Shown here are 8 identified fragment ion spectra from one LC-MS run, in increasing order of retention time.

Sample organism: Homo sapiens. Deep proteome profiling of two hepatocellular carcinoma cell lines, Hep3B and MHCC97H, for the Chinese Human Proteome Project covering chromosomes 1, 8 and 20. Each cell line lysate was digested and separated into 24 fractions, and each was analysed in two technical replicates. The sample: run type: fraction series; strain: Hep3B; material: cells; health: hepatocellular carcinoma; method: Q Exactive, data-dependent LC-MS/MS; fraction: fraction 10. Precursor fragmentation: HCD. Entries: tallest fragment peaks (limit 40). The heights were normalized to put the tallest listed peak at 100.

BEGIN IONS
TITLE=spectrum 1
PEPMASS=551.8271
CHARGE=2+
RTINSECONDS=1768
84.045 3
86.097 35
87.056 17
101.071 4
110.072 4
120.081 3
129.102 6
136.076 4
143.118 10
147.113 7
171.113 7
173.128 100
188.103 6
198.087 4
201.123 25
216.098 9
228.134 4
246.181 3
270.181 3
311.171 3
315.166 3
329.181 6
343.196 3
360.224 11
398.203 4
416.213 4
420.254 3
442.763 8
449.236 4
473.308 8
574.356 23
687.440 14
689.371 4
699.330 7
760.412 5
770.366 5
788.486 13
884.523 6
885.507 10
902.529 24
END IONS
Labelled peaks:
| m/z | ion |
|---|---|
| 86.097 | immonium L/I |
| 87.056 | immonium N |
| 129.102 | y1-H2O |
| 147.113 | y1 |
| 173.128 | a2 |
| 188.103 | int. NT-CO |
| 198.087 | int. NT-H2O |
| 201.123 | b2 |
| 216.098 | int. NT |
| 228.134 | int. LN |
| 246.181 | y2 |
| 311.171 | int. LNT-H2O |
| 315.166 | b3 |
| 329.181 | int. LNT |
| 343.196 | y3-NH3 |
| 360.224 | y3 |
| 398.203 | b4-H2O |
| 416.213 | b4 |
| 442.763 | y8-H2O++ |
| 473.308 | y4 |
| 574.356 | y5 |
| 687.440 | y6 |
| 788.486 | y7 |
| 884.523 | y8-H2O |
| 885.507 | y8-NH3 |
| 902.529 | y8 |
Putative peptide: SLNTLTLNVK
Assignment confidence: secure

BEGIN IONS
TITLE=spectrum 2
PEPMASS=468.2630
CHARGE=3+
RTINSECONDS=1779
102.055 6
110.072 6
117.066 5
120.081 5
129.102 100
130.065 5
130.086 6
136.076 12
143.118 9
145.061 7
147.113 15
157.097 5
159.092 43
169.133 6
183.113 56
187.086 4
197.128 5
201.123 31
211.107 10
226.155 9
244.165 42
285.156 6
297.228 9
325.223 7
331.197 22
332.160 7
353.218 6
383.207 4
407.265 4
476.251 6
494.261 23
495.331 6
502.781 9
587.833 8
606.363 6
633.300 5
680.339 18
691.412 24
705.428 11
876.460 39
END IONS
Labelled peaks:
| m/z | ion |
|---|---|
| 102.055 | a1 |
| 129.102 | y1-H2O |
| 130.086 | y1-NH3 |
| 136.076 | immonium Y |
| 147.113 | y1 |
| 157.097 | y3-H2O++ |
| 159.092 | immonium W |
| 169.133 | int. PV-CO |
| 197.128 | int. PV |
| 201.123 | a2 |
| 211.107 | b2-H2O |
| 226.155 | y2-H2O |
| 244.165 | y2 |
| 325.223 | int. KPV |
| 331.197 | y3 |
| 332.160 | y5-NH3++ |
| 353.218 | b7-H2O++ |
| 383.207 | int. PVW |
| 476.251 | y4-H2O |
| 494.261 | y4 |
| 502.781 | y8++ |
| 587.833 | y10++ |
| 606.363 | b6-H2O |
| 633.300 | int. PVWYS |
| 680.339 | y5 |
| 705.428 | b7-H2O |
| 876.460 | y7 |
Putative peptide: EVGLKPVWYSPK
Assignment confidence: secure

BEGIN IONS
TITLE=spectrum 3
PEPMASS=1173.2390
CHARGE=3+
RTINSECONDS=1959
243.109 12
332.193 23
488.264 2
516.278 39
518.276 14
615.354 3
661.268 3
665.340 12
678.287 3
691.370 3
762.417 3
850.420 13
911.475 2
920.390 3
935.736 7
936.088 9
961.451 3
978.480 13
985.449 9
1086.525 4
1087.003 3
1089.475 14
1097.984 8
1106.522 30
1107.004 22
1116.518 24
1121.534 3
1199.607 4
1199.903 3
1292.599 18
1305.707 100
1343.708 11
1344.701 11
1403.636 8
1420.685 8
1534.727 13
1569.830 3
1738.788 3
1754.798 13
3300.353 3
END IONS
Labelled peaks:
| m/z | ion |
|---|---|
| 332.193 | y3 |
| 518.276 | y4 |
| 665.340 | y5 |
| 850.420 | y7 |
| 961.451 | y8-NH3 |
| 978.480 | y8 |
| 985.449 | y16++ |
| 1097.984 | y18-NH3++ |
| 1106.522 | y9 |
| 1292.599 | y10 |
| 1403.636 | y11-NH3 |
| 1420.685 | y11 |
| 1534.727 | y12 |
| 1754.798 | y14 |
Putative peptide: FRGRGNNRGYKNQSQGYNQWQQGQFWGQK
Assignment confidence: probable

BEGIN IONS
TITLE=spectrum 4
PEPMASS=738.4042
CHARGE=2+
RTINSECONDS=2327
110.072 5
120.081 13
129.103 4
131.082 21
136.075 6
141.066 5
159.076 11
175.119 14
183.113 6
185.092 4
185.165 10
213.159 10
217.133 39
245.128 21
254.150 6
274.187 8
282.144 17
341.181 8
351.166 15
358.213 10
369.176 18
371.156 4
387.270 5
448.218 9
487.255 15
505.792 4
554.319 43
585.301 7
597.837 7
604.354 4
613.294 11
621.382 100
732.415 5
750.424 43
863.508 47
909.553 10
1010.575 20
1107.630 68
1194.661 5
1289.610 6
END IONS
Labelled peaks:
| m/z | ion |
|---|---|
| 110.072 | immonium H |
| 120.081 | immonium F |
| 131.082 | int. AS-CO |
| 141.066 | int. AS-H2O |
| 159.076 | int. AS |
| 175.119 | y1 |
| 183.113 | a2 |
| 185.092 | int. SP |
| 185.165 | int. LV-CO |
| 213.159 | int. LV |
| 217.133 | int. PF-CO |
| 245.128 | int. PF |
| 254.150 | a3 |
| 274.187 | y2 |
| 282.144 | b3 |
| 341.181 | a4 |
| 351.166 | b4-H2O |
| 358.213 | int. PFL |
| 369.176 | b4 |
| 387.270 | y3 |
| 448.218 | b5-H2O |
| 487.255 | int. PFLE |
| 505.792 | y8++ |
| 554.319 | y9++ |
| 585.301 | a6 |
| 597.837 | y10++ |
| 604.354 | y5-NH3 |
| 613.294 | b6 |
| 621.382 | y5 |
| 732.415 | y6-H2O |
| 750.424 | y6 |
| 863.508 | y7 |
| 1010.575 | y8 |
| 1107.630 | y9 |
| 1194.661 | y10 |
Putative peptide: (-17.03)-QVASPFLEPHLVR
Assignment confidence: secure

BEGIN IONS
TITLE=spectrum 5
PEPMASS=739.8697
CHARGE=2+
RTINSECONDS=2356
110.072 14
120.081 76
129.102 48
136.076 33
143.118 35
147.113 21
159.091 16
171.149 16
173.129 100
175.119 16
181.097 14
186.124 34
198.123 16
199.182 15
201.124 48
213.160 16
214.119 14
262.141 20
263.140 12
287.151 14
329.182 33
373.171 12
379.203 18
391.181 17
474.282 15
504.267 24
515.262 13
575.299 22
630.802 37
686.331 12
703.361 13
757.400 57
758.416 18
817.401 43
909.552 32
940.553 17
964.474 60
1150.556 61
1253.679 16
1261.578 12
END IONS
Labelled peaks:
| m/z | ion |
|---|---|
| 120.081 | immonium F |
| 129.102 | y1-H2O |
| 147.113 | y1 |
| 159.091 | immonium W |
| 173.129 | a2 |
| 201.124 | b2 |
| 262.141 | y2 |
| 329.182 | b3 |
| 373.171 | y3-H2O |
| 391.181 | y3 |
| 504.267 | y4 |
| 515.262 | b4 |
| 575.299 | y5 |
| 630.802 | y10-H2O++ |
| 686.331 | y6-NH3 |
| 703.361 | y6 |
| 817.401 | y7 |
| 964.474 | y8 |
| 1150.556 | y9 |
| 1261.578 | y10-NH3 |
Putative peptide: SLQWFNQALEDK
Assignment confidence: secure

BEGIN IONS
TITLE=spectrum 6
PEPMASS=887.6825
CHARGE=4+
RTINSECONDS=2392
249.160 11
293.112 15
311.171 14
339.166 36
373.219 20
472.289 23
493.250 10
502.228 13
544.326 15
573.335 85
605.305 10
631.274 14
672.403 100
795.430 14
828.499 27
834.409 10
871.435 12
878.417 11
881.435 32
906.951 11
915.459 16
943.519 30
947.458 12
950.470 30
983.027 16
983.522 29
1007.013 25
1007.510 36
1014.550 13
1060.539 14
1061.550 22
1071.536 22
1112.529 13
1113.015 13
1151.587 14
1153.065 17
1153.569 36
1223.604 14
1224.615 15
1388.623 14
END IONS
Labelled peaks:
| m/z | ion |
|---|---|
| 373.219 | y3 |
| 472.289 | y4 |
| 573.335 | y5 |
| 672.403 | y6 |
| 828.499 | y8 |
| 834.409 | y23+++ |
| 881.435 | b8-H2O |
| 943.519 | y9 |
| 1388.623 | b25++ |
Putative peptide: LDDNSIQLFGPGIQPHHC(+57.02)DLTNMDGVVTVTPR at M+1
Assignment confidence: probable

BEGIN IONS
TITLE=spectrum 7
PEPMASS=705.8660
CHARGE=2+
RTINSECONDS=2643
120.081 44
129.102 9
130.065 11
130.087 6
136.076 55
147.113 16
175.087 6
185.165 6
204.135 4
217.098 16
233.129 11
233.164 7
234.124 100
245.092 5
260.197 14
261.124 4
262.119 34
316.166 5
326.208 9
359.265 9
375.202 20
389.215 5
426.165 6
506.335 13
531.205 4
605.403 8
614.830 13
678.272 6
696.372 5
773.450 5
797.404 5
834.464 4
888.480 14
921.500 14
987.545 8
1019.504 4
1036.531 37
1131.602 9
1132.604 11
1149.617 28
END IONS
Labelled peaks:
| m/z | ion |
|---|---|
| 120.081 | immonium F |
| 129.102 | y1-H2O |
| 130.087 | y1-NH3 |
| 147.113 | y1 |
| 234.124 | a2 |
| 245.092 | b2-NH3 |
| 260.197 | y2 |
| 262.119 | b2 |
| 359.265 | y3 |
| 375.202 | b3 |
| 506.335 | y4 |
| 605.403 | y5 |
| 834.464 | y7 |
| 921.500 | y8 |
| 1019.504 | y9-NH3 |
| 1036.531 | y9 |
| 1131.602 | y10-H2O |
| 1132.604 | y10-H2O isotope |
| 1149.617 | y10 |
Putative peptide: NFLN(+0.98)SNDVFVLK
Assignment confidence: secure

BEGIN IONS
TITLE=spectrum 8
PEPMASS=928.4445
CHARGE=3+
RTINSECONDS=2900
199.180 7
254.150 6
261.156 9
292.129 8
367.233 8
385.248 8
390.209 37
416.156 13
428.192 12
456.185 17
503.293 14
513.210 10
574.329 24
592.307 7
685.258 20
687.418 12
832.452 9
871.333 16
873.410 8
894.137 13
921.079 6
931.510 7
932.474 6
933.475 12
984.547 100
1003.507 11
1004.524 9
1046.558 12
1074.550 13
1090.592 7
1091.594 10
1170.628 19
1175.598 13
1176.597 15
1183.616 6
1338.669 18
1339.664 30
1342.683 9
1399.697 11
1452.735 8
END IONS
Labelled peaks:
| m/z | ion |
|---|---|
| 385.248 | int. LAIS |
| 390.209 | y3 |
| 416.156 | int. WGGD |
| 456.185 | int. GDWP |
| 503.293 | y4 |
| 574.329 | y5 |
| 687.418 | y6 |
| 984.547 | y9 |
| 1170.628 | y10 |
| 1342.683 | y12 |
| 1399.697 | y13 |
Putative peptide: FM(+15.99)NFDLKQGTWGGDWPEALAISQR
Assignment confidence: probable